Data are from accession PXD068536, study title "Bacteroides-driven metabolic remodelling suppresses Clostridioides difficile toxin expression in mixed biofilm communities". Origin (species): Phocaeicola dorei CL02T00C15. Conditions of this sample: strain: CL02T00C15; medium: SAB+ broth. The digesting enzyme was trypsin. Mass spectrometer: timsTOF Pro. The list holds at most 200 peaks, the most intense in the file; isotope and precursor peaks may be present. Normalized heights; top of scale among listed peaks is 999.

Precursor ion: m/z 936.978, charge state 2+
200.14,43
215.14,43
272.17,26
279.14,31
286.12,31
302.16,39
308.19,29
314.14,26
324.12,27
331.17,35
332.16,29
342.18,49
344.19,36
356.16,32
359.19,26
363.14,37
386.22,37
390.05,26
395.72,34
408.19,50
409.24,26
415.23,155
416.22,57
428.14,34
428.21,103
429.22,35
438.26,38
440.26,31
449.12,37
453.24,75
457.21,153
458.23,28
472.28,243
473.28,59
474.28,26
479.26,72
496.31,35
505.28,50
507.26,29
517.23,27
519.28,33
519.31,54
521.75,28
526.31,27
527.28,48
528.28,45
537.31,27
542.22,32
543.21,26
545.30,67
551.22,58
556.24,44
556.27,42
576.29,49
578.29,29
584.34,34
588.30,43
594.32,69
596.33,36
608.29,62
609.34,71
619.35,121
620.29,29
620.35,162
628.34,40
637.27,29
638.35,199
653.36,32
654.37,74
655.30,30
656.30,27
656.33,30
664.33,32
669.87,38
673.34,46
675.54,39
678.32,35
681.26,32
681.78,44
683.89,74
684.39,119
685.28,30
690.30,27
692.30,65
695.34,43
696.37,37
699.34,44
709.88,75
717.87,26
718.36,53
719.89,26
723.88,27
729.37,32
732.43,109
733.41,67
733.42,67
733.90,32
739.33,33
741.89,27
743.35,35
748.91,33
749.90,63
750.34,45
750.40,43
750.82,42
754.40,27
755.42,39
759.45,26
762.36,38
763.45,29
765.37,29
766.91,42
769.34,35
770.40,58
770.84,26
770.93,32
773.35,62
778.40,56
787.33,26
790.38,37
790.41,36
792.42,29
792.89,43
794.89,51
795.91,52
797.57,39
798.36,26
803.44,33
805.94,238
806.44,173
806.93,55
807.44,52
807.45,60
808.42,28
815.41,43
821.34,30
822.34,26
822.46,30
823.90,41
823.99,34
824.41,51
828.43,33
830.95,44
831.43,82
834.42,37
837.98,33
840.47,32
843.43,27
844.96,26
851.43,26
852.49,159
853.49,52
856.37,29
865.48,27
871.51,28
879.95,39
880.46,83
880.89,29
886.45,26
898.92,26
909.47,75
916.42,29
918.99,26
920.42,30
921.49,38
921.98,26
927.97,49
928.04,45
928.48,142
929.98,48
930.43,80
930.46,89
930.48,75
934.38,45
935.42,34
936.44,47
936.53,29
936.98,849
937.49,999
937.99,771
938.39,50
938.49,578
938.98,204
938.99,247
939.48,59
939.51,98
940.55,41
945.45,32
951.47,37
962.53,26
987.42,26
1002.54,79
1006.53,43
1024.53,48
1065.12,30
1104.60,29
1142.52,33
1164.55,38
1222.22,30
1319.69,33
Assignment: NLGGDPTNPFQIFPEVK
Estimated confidence: 0.90
Formula: C86H129N21O26
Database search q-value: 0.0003
Order not shown by the fragments: L2-G4, P9-Q11, P14-K17
Fragment assignments:
precursor²⁺ 13C 937.49
precursor²⁺ 936.98
precursor²⁺ 13C2 937.99
precursor²⁺ 13C3 938.49
y4 472.28
b5 457.21
precursor-NH3²⁺ 928.48
y5 619.35
y6 732.43
y16²⁺ 13C 880.46
y4 13C 473.28
b4 342.18
precursor-H2O²⁺ 927.97
a2 200.14
y16²⁺ 879.95
b8 769.34
y11 1319.69
b7 655.30
y9 1104.60
y4 13C2 474.28